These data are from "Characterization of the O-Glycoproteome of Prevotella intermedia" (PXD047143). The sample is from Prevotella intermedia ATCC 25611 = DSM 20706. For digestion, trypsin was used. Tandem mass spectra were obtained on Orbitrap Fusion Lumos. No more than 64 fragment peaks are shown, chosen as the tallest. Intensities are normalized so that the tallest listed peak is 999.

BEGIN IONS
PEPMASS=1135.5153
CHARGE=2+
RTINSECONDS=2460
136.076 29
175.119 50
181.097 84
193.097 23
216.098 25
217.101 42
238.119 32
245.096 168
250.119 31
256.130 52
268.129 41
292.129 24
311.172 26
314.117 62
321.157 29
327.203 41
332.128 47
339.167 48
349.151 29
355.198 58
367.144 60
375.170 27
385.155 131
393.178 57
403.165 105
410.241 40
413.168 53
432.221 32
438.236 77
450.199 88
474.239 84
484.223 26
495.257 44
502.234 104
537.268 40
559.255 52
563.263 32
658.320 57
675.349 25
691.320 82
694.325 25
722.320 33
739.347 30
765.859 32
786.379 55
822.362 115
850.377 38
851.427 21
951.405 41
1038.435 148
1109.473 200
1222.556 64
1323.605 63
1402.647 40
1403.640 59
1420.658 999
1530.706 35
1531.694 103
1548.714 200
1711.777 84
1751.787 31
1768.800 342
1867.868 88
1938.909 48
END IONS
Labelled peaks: 175.119 is y_1+, 432.221 is y_3+, 563.263 is y_4+, 691.320 is y_6+, 822.362 is y_7+, 951.405 is y_8+, 1038.435 is y_9+, 1109.473 is y_10+, 1222.556 is y_11+, 1323.605 is y_12+, 1420.658 is y_13+, 1548.714 is y_14+, 1711.777 is y_15+, 1768.800 is y_16+, 1867.868 is y_17+, 1938.909 is y_18+, 245.096 is b_2+, 332.128 is b_3+, 403.165 is b_4+, 502.234 is b_5+, 559.255 is b_6+, 722.320 is b_7+, 850.377 is b_8+, 1402.647 is y_13-H2O+, 1403.640 is y_13-NH3+, 1530.706 is y_14-H2O+, 1531.694 is y_14-NH3+, 765.859 is y_14-H2O++, 1751.787 is y_16-NH3+, 181.097 is b_2-CH4SO+, 268.129 is b_3-CH4SO+, 314.117 is b_3-H2O+, 339.167 is b_4-CH4SO+, 385.155 is b_4-H2O+, 438.236 is b_5-CH4SO+, 484.223 is b_5-H2O+, 495.257 is b_6-CH4SO+, 658.320 is b_7-CH4SO+, 786.379 is b_8-CH4SO+, 217.101 is a_2+, 375.170 is a_4+, 474.239 is a_5+, 694.325 is a_7+, 238.119 is internal PSA-H2O, 256.130 is internal PSA, 292.129 is internal YQ, 349.151 is internal GYQ, 355.198 is internal PSAV, 136.076 is Y immonium
ID: M(ox)PSAVGYQPTLASEMGAMQER
Est. probability: 0.99
Alternative assignments: nothing close
Chemical formula: C94H152N26O33S3 | Explained intensity: 88% | Bonds covered: 17 of 20 | Protein: ATP synthase subunit beta (atpD, A0A0H5B424) | Location: 304-324 | Protein's organism: Prevotella intermedia | Stretches of unproven order: M1-P2, G16-A17, Q19-E20